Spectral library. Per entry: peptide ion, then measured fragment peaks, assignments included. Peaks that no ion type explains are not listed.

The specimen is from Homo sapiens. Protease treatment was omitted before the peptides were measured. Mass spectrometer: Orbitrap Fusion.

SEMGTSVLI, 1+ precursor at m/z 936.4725
217.082 : 1000 "b2"
245.186 : 353 "y2"
272.106 : 716 "int(MGT-H2O)"
290.117 : 470 "int(MGT)"
348.122 : 336 "b3"
387.132 : 289 "b4-H2O"
405.145 : 355 "b4"
488.182 : 635 "b5-H2O"
506.191 : 281 "b5"
575.213 : 672 "b6-H2O"
674.282 : 611 "b7-H2O"
Confidence: 99%

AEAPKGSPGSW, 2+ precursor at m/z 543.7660
102.055 : 206 "immonium E"
155.082 : 264 "int(PG)"
159.092 : 409 "immonium W"
173.092 : 665 "a2"
201.088 : 1000 "b2"
205.098 : 873 "y1"
226.156 : 386 "int(PK)"
272.124 : 146 "b3"
292.130 : 430 "y2"
297.192 : 138 "int(APK)"
370.210 : 182 "int(PKGS)"
446.204 : 538 "y4"
524.283 : 278 "int(PKGSPG)"
641.323 : 341 "b7"
718.354 : 140 "y7"
795.401 : 180 "b9"
797.392 : 376 "y8-H2O"
815.407 : 777 "y8"
864.423 : 207 "b10-H2O"
868.431 : 447 "y9-H2O"
882.432 : 214 "b10"
886.442 : 577 "y9"
Confidence: 99%

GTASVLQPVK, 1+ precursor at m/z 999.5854
147.113 : 200 "y1"
159.077 : 66 "b2"
169.134 : 156 "int(PV-CO)"
197.129 : 128 "int(PV)"
240.135 : 100 "int(ASV-H2O)"
242.150 : 140 "int(LQ)"
246.181 : 115 "y2"
258.145 : 68 "int(ASV)"
317.146 : 176 "b4"
325.188 : 122 "int(QPV)"
343.234 : 1000 "y3"
388.219 : 142 "a5"
398.204 : 489 "b5-H2O"
416.214 : 211 "b5"
453.282 : 310 "y4-H2O"
471.293 : 101 "y4"
501.305 : 79 "a6"
511.288 : 319 "b6-H2O"
529.299 : 174 "b6"
584.378 : 234 "y5"
639.347 : 119 "b7-H2O"
657.356 : 77 "b7"
982.555 : 117 "prec-NH3"
Confidence: 99%